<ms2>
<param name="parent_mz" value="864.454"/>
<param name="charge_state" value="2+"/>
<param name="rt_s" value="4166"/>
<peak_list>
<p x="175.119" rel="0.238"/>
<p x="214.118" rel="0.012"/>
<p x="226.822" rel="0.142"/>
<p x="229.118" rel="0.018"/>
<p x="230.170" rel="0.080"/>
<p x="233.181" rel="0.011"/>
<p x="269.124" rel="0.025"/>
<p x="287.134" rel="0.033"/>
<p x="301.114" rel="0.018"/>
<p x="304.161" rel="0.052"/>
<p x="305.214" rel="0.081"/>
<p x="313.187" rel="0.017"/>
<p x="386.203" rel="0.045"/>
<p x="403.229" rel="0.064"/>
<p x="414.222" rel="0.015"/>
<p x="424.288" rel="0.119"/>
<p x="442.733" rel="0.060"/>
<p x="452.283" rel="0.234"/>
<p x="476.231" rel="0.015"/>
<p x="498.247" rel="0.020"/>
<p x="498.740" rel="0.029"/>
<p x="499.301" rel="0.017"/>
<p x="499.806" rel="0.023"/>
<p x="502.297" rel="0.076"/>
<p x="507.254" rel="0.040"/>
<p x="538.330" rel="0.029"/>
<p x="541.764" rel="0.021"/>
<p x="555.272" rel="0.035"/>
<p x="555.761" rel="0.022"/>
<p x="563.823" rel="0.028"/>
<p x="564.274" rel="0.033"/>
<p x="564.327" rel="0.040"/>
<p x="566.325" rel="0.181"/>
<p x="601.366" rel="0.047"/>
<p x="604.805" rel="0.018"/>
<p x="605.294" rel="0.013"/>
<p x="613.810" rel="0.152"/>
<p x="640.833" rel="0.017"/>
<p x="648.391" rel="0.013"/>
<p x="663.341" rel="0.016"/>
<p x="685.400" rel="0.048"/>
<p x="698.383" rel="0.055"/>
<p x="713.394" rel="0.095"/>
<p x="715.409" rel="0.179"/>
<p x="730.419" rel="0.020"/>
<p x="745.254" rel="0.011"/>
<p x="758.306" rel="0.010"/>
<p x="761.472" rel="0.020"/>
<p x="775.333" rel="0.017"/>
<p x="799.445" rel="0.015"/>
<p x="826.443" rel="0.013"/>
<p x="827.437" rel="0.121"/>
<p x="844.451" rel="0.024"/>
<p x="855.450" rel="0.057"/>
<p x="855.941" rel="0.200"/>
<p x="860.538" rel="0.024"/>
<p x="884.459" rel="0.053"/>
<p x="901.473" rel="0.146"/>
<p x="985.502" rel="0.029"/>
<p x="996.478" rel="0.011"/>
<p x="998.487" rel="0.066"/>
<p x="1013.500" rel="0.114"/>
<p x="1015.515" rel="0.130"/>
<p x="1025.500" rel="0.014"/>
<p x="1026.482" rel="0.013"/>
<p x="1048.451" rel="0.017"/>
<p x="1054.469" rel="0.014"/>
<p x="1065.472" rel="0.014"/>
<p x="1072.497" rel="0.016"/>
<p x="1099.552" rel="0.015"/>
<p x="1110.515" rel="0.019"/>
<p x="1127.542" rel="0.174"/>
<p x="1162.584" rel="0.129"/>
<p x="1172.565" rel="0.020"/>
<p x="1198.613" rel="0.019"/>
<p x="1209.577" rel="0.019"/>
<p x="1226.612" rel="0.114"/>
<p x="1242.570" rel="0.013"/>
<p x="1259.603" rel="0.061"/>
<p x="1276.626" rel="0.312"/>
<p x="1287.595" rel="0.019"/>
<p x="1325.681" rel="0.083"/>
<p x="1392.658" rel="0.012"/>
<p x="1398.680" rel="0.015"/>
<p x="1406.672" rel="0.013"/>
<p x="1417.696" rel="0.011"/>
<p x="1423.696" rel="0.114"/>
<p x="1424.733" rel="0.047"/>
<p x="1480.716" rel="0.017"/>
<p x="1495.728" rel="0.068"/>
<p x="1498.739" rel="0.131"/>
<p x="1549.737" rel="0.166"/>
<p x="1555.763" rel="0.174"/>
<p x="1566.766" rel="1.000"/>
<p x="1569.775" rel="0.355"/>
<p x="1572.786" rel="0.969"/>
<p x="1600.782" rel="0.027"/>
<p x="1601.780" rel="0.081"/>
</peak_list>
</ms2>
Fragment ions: 175.119 y1 | 304.161 y2 | 403.229 y3 | 502.297 y4 | 601.366 y5 | 715.409 y6 | 844.451 y7 | 901.473 y8 | 1015.515 y9 | 1162.584 y10 | 1276.626 y11 | 452.283 b1 | 566.325 b2 | 713.394 b3 | 827.437 b4 | 884.459 b5 | 1013.500 b6 | 1127.542 b7 | 1226.612 b8 | 1325.681 b9 | 287.134 y2-NH3 | 386.203 y3-NH3 | 698.383 y6-NH3 | 826.443 y7-H2O | 998.487 y9-NH3 | 1259.603 y11-NH3 | 996.478 b6-NH3 | 1110.515 b7-NH3 | 1209.577 b8-NH3 | 424.288 a1 | 538.330 a2 | 685.400 a3 | 799.445 a4 | 985.502 a6 | 1099.552 a7 | 1198.613 a8 | 855.450 prec-H2O++ | 855.941 prec-NH3++ | 214.118 int(NV) | 229.118 int(VE) | 301.114 int(NGE) | 313.187 int(NVV) | 305.214 tag ion
Candidate peptides:
#1 (+304.21)-FNFNGENVVVER, 99%
Chemical formula: C71[13C]7H119N19[15N]2O23
Calculated monoisotopic mass: 1726.8963 Da
Explained intensity: 45%
Protein match: Electron transfer flavoprotein subunit beta (etfB, Q6MRQ2)
Position in protein: 147-158
Order not fixed by the main ion series: none

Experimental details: The sample was prepared from Bdellovibrio bacteriovorus HD100. The sample: strain: HD100 and K-12 MG1655; material: cell pellet; genotype: wild type; medium: Ca/HEPES buffer. Proteolytic enzyme: trypsin. The experiment used Orbitrap Fusion Lumos as its mass spectrometer.